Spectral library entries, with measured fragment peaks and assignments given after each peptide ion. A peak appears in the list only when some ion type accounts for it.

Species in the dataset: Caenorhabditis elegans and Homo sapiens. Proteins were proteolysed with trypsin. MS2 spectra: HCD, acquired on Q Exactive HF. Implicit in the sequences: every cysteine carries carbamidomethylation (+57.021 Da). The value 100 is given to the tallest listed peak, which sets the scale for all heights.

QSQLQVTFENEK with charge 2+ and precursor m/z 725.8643
101.0714 <100> [a1]
120.0812 <28> [imm. F]
129.1025 <43> [y1-H2O]
130.0867 <23> [y1-NH3]
147.1128 <52> [y1]
198.0876 <17> [b2-H2O]
216.0978 <20> [b2]
258.1451 <16> [y2-H2O]
326.1441 <19> [b3-H2O]
327.1298 <45> [b3-NH3]
344.1566 <16> [b3]
390.1981 <23> [y3]
666.3102 <19> [y5]
767.3602 <40> [y6]
866.4279 <23> [y7]
994.4871 <16> [y8]
Confidence in the match: 0.99

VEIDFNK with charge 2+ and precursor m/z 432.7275
72.0815 <100> [imm. V]
84.0450 <7> [imm. E-H2O]
84.0815 <19> [imm. K-NH3]
86.0971 <63> [imm. L/I]
102.0554 <21> [imm. E]
120.0811 <91> [imm. F]
129.1025 <45> [y1-H2O]
130.0868 <13> [y1-NH3]
147.1128 <24> [y1]
201.1236 <67> [a2]
229.1183 <35> [b2]
244.1300 <9> [y2-NH3]
261.1557 <24> [y2]
408.2237 <16> [y3]
523.2523 <15> [y4]
636.3398 <17> [y5]
765.3766 <8> [y6]
Confidence in the match: 0.99

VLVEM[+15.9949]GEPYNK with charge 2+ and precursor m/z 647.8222
102.0552 <9> [imm. E]
129.1025 <28> [y1-H2O]
130.0863 <10> [y1-NH3]
136.0757 <18> [imm. Y]
147.1126 <17> [y1]
185.1651 <100> [a2]
201.1234 <17> [internal VE-CO]
213.1599 <90> [b2]
229.1179 <12> [internal VE]
244.1295 <7> [y2-NH3]
261.1561 <25> [y2]
312.2283 <6> [b3]
334.1064 <6> [internal EM[+15.9949]G]
375.1653 <9> [internal PYN]
376.1526 <10> [internal VEM[+15.9949]]
503.2584 <5> [y4-H2O]
504.2457 <7> [y4-NH3]
521.2734 <67> [y4]
707.3401 <18> [y6]
790.3745 <8> [y7-CH4SO]
854.3743 <14> [y7]
919.4150 <14> [y8-CH4SO]
965.4078 <6> [y8-H2O]
983.4186 <16> [y8]
1018.4866 <17> [y9-CH4SO]
1082.4768 <13> [y9]
Confidence in the match: 0.99

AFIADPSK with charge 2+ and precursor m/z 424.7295
70.0660 <4> [imm. P]
84.0814 <2> [imm. K-NH3]
86.0970 <41> [imm. L/I]
120.0810 <90> [imm. F]
129.1024 <7> [y1-H2O]
130.0862 <3> [y1-NH3]
147.1128 <12> [y1]
157.0972 <2> [internal PS-CO]
157.1334 <2> [internal IA-CO]
185.0921 <7> [internal PS]
185.1283 <3> [internal IA]
191.1180 <99> [a2]
213.0859 <1> [internal DP]
216.1344 <3> [y2-H2O]
219.1129 <31> [b2]
233.1650 <13> [internal FI-CO]
234.1448 <15> [y2]
261.1581 <3> [internal FI]
284.1225 <1> [internal ADP]
300.1196 <2> [internal DPS]
300.1549 <4> [internal IAD]
313.1873 <9> [y3-H2O]
315.6758 <2> [y6(2+)]
331.1974 <100> [y3]
428.2146 <2> [y4-H2O]
446.2257 <10> [y4]
517.2621 <30> [y5]
612.3304 <1> [y6-H2O]
630.3471 <34> [y6]
777.4081 <2> [y7]
Confidence in the match: 0.99

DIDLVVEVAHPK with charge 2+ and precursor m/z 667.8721
102.0556 <11> [imm. E]
110.0716 <30> [imm. H]
129.1025 <18> [y1-H2O]
130.0867 <11> [y1-NH3]
147.1128 <18> [y1]
201.1236 <100> [a2]
229.1184 <57> [b2]
244.1655 <23> [y2]
308.1716 <7> [internal VAH]
328.1874 <12> [internal DLV]
344.1451 <93> [b3]
381.2256 <14> [y3]
429.2347 <7> [a4]
437.2140 <7> [internal EVAH]
457.2293 <22> [b4]
551.3321 <8> [y5]
556.2957 <6> [b5]
680.3735 <14> [y6]
779.4429 <35> [y7]
878.5136 <17> [y8]
1106.6171 <10> [y10]
Confidence in the match: 0.99